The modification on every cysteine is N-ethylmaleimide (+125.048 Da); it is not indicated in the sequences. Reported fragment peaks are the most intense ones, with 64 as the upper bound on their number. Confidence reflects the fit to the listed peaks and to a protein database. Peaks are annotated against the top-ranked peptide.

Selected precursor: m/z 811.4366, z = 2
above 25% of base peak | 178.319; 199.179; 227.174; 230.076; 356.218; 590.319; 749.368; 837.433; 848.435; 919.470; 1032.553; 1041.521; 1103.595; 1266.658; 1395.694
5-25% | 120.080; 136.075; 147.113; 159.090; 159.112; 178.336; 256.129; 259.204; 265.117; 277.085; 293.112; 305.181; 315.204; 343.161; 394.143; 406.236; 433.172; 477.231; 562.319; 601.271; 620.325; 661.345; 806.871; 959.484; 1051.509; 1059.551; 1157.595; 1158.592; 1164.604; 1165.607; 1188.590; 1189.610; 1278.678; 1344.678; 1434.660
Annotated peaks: y1 147.113 | y3 305.181 | y6 620.325 | y7 749.368 | y8 848.435 | y9 919.470 | y10 1032.553 | y11 1103.595 | y12 1266.658 | y13 1395.694 | b2 227.174 | b3 356.218 | b5 590.319 | a2 199.179 | a5 562.319 | EY-CO internal 265.117 | EY internal 293.112 | LEYA internal 477.231 | imm(Y) 136.075
Match: LLEYALAVEDVTSAK (0.99)
Chemical formula: C73H120N16O25; Theoretical neutral mass: 1620.8611 Da; Intensity explained: 60%; Bonds covered: 10 of 14; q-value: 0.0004; Residues whose order the peaks leave open: D10-T12, S13-A14

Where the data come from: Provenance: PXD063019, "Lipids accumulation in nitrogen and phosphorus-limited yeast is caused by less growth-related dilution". Species in the dataset: Yarrowia lipolytica and Rhodotorula toruloides. The sample: strain: IFO0880; material: cells; method: label-free data-dependent acquisition, Orbitrap Fusion Lumos. The protein sample was treated with trypsin for digestion. Peptides were fragmented with HCD.